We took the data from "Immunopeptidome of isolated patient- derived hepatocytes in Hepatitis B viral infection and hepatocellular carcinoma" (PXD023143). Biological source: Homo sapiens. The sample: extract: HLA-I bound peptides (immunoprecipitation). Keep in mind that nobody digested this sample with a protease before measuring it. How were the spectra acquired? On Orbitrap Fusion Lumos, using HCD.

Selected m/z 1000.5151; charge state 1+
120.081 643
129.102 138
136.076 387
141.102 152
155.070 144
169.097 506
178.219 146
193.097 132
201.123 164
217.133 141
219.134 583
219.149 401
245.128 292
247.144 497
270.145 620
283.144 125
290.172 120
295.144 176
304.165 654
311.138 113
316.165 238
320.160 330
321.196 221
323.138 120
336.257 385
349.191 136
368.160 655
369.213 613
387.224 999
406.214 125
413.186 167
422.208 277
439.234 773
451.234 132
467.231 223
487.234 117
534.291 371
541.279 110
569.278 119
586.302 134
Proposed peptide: FVGYFPATV - firm
Modified residues: none; Theoretical neutral mass: 999.5066 Da; Matched intensity: 78%; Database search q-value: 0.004; Source protein: Helicase MOV-10 (MOV10, Q9HCE1); Order not shown by the fragments: F1-V2, T8-V9
What each peak is:
m/z 120.081: F immonium
m/z 136.076: Y immonium
m/z 141.102: PA-CO internal
m/z 169.097: PA internal
m/z 201.123: y2-H2O+
m/z 217.133: FP-CO internal
m/z 219.134: y2+
m/z 219.149: a2+
m/z 245.128: FP internal
m/z 247.144: b2+
m/z 270.145: PAT internal
m/z 283.144: YF-CO internal
m/z 290.172: y3+
m/z 304.165: b3+
m/z 311.138: YF internal
m/z 316.165: FPA internal
m/z 320.160: VGY internal
m/z 368.160: GYF internal
m/z 369.213: y4-H2O+
m/z 387.224: y4+
m/z 439.234: a4+
m/z 467.231: b4+
m/z 534.291: y5+